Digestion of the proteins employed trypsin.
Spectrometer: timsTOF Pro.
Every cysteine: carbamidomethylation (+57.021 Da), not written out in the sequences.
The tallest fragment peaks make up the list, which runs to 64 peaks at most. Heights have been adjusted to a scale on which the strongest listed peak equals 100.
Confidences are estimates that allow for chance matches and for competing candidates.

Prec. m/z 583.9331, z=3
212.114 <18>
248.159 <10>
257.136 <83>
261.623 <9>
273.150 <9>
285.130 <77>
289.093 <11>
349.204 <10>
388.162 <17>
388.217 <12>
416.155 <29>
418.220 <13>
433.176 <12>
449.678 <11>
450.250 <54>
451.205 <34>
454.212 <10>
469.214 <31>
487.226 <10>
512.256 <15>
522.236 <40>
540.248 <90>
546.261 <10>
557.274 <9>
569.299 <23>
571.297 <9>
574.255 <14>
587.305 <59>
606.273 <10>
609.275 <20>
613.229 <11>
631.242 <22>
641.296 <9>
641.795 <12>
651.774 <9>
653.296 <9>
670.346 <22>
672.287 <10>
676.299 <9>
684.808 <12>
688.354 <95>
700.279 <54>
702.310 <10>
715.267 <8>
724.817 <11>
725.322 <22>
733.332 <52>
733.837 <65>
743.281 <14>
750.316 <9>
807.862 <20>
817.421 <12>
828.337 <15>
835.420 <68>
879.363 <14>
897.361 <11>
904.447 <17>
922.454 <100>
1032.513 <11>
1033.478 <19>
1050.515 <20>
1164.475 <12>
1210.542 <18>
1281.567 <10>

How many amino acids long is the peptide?
15 amino acid residues.

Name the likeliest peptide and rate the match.
HFPSACQSFTHTTTK
Confidence: firm, 99%
Alternatives: none

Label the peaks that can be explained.
y2 248.159; a2 257.136; b5-H2O(2+) 261.623; b2 285.130; int CQ 289.093; y3 349.204; int PSAC 416.155; y7(2+) 418.220; b8-NH3(2+) 449.678; y4 450.250; b4-H2O 451.205; b4 469.214; int FTHT 487.226; a5 512.256; b5-H2O 522.236; b5 540.248; y5-H2O 569.299; y5 587.305; int PSACQS 631.242; y11(2+) 641.296; y11(2+) 13C 641.795; y6-H2O 670.346; a6 672.287; y12-NH3(2+) 676.299; y12(2+) 684.808; y6 688.354; b6 700.279; y13-NH3(2+) 724.817; y13(2+) 733.332; y13(2+) 13C 733.837; y7-H2O 817.421; b7 828.337; y7 835.420; b8-H2O 897.361; y8-H2O 904.447; y8 922.454; y9-H2O 1032.513; y9-NH3 1033.478; y9 1050.515; y10 1210.542; y11 1281.567